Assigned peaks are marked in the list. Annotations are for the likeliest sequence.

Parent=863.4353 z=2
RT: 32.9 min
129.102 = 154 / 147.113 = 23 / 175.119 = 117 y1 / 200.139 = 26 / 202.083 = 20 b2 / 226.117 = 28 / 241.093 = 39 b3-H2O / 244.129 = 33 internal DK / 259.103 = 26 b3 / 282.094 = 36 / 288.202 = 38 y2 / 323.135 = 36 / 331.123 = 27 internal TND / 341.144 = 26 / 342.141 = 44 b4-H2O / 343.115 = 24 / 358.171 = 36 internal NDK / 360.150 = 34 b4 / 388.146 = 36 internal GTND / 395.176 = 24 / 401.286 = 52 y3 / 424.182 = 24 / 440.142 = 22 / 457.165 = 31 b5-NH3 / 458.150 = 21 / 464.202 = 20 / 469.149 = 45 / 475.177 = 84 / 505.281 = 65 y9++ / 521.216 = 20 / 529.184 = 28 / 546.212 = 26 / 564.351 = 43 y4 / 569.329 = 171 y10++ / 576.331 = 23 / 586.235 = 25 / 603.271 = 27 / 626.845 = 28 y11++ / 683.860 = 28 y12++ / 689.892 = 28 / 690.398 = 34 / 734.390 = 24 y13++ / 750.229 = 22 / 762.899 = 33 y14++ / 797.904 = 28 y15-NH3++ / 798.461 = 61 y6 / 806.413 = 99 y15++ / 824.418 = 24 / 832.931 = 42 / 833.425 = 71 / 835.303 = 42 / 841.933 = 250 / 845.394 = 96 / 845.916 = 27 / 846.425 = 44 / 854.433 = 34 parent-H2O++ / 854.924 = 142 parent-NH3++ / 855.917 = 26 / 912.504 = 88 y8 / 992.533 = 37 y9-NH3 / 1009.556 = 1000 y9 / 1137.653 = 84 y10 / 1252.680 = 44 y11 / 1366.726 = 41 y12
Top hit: [Carbamyl]-ASGTNDKPGGPHYILR
How sure: 99%
Explained intensity: 64% | Cleavages seen: 13 of 15 | Protein: Delta-1-pyrroline-5-carboxylate dehydrogenase, mitochondrial (ALDH4A1, P30038) | Location: 525-540 | Organism: Homo sapiens | Residues the ladder does not order: P11-H12

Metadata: The sample originates from Homo sapiens. Conditions of this sample: material: liver tissue; method: LC-MS/MS, Q Exactive HF. Peptides were generated by digestion with trypsin. MS/MS fragmentation: HCD.